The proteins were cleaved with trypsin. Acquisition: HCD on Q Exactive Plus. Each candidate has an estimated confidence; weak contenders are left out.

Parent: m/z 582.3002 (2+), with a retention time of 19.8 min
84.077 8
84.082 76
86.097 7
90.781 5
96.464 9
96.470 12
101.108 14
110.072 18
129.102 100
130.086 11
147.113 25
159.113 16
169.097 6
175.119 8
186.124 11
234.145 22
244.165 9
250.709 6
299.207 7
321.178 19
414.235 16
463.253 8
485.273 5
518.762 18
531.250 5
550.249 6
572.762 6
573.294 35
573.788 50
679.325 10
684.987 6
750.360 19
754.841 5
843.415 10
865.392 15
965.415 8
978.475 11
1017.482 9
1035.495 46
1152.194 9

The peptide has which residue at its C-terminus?
K, that is, lysine.

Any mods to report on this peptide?
No.

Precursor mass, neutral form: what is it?
Result 1162.586 Da; calc: (m/z − 1.00728) × 2.

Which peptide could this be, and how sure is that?
KGLDASEAASSK
Confidence: 0.99

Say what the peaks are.
84.082 -> Imm-K-NH3; 86.097 -> Imm-L/I; 101.108 -> a1; 129.102 -> y1-H2O; 130.086 -> y1-NH3; 147.113 -> y1; 169.097 -> b2-NH3; 186.124 -> b2; 234.145 -> y2; 299.207 -> b3; 321.178 -> y3; 414.235 -> b4; 463.253 -> y5; 485.273 -> b5; 573.294 -> prec-H2O(2+); 573.788 -> prec-NH3(2+); 679.325 -> y7; 750.360 -> y8; 843.415 -> b9; 865.392 -> y9; 978.475 -> y10; 1017.482 -> b11; 1035.495 -> y11

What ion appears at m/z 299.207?
The signal at m/z 299.207 is annotated b3: the first 3 residues (KGL), charge 1+.

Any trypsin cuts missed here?
Missed sites: 1, after K1.